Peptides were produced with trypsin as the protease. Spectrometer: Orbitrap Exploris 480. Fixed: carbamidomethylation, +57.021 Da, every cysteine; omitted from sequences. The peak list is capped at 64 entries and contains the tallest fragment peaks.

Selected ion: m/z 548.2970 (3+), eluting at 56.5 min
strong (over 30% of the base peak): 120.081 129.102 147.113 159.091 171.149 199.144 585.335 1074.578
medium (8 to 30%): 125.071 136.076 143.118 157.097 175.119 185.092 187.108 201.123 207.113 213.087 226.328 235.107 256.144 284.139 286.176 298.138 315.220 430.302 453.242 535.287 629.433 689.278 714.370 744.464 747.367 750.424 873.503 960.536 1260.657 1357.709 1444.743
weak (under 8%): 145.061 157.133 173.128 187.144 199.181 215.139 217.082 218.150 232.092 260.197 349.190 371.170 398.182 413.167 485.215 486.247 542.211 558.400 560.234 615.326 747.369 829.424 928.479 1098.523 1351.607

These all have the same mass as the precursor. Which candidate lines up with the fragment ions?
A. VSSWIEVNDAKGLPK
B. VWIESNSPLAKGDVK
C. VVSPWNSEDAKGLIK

Option C. Matched fragment ions of the b and y series: 2 for A, 3 for B and 16 for C.

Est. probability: 0.99
Marked peaks:
- 147.11: y1
- 260.20: y2
- 187.14: y3^2
- 430.30: y4
- 558.40: y5
- 629.43: y6
- 315.22: y6^2
- 744.46: y7
- 873.50: y8
- 960.54: y9
- 1074.58: y10
- 1260.66: y11
- 1357.71: y12
- 453.24: y12^3
- 1444.74: y13
- 199.14: b2
- 286.18: b3
- 129.10: y1-H2O
- 171.15: a2
- 157.10: int SP-CO
- 185.09: int SP
- 187.11: int VS
- 217.08: int SE
- 256.14: int PW-CO
- 284.14: int PW
- 371.17: int SPW
- 398.18: int PWN
- 485.22: int SPWN
- 159.09: immonium W